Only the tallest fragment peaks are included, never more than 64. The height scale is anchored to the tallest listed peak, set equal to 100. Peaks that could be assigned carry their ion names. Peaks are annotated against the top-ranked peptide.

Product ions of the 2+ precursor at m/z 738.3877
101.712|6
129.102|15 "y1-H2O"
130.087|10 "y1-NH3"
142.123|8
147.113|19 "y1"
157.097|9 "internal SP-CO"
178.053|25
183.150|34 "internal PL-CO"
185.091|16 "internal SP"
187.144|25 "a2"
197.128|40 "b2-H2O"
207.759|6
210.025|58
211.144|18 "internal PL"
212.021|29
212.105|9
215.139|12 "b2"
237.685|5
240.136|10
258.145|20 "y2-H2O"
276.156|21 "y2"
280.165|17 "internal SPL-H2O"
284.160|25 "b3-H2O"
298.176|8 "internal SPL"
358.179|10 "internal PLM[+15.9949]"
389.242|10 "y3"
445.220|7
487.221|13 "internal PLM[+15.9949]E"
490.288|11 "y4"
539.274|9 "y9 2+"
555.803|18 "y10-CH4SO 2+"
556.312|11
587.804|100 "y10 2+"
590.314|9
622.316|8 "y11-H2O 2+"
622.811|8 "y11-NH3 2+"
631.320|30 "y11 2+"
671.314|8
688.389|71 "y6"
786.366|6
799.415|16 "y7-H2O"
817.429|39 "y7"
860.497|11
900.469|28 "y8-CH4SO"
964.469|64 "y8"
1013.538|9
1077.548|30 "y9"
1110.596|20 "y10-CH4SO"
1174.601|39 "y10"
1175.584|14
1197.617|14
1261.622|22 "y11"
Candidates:
* ITSPLM[+15.9949]EPTTIEK	almost certain, 99%
PTMs: oxidation on M6 | Molecular formula: C64H110N14O23S | Calculated monoisotopic mass: 1474.7589 Da | Matched intensity: 77% | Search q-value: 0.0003 | Observed mass: 1474.761 Da

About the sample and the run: Protease: trypsin. Mass spectrometer Q Exactive, fragmentation HCD.